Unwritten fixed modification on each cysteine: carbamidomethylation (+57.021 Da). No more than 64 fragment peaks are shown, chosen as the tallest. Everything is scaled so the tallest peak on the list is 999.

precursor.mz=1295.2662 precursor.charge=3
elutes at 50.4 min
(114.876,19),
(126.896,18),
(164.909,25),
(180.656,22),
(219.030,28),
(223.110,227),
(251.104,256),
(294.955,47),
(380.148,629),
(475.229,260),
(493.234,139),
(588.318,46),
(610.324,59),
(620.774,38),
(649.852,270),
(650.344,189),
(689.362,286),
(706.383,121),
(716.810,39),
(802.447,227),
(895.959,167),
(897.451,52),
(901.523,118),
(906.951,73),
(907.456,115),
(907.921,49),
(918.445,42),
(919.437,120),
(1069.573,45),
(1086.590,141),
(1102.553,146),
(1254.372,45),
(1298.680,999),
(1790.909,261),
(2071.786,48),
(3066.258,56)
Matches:
1. (ac)-VALDSEQEMAMAASSSSVEKSYELPDGQVITIGNER	probable, 90%
Mods: acetylation on the N-terminus | Elemental formula: C162H263N43O63S2 | Calculated monoisotopic mass: 3882.8139 Da | Explained intensity: 78% | Organism: Homo sapiens
What each peak is: 1298.680: y12; 380.148: int. SYE; 689.362: y6; 649.852: y12++; 1790.909: y16; 475.229: y4; 251.104: int. SY; 802.447: y7; 223.110: int. SY-CO; 895.959: y16++; 1086.590: y10; 493.234: int. SYEL; 706.383: y13++; 901.523: y8; 610.324: int. PDGQVI; 588.318: y5; 1069.573: y10-NH3

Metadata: The sample was obtained from Homo sapiens. The method of fragmentation was HCD.